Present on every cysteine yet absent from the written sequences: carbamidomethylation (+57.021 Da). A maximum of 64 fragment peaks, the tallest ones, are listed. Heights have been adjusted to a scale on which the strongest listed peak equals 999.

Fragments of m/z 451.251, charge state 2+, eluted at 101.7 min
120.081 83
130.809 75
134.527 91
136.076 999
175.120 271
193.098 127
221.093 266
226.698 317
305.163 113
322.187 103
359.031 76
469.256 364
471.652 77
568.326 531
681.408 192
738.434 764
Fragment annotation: [(120.081, "immonium F"), (136.076, "immonium Y"), (175.120, "y1"), (193.098, "a2"), (221.093, "b2"), (305.163, "y2-NH3"), (322.187, "y2"), (469.256, "y3"), (568.326, "y4"), (681.408, "y5"), (738.434, "y6")]
Candidates, best first:
1. YGLVFFR | 99%
Chemical formula: C46H64N10O9
Calculated monoisotopic mass: 900.4858 Da
Matched intensity: 86%
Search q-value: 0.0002
Protein: Msx2-interacting protein (SPEN, Q96T58)
Taxon: Homo sapiens

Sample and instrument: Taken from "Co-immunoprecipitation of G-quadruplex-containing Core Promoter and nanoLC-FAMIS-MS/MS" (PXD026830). Species of origin: Homo sapiens. Conditions of this sample: strain: HEK293T; material: nuclear extract; extract: pull-down with biotinylated G4-containing core promoter DNA; treatment: TMPyP4; dose: 20 µM. The enzyme used for digestion was trypsin. Data were collected with HCD fragmentation on Orbitrap Exploris 480.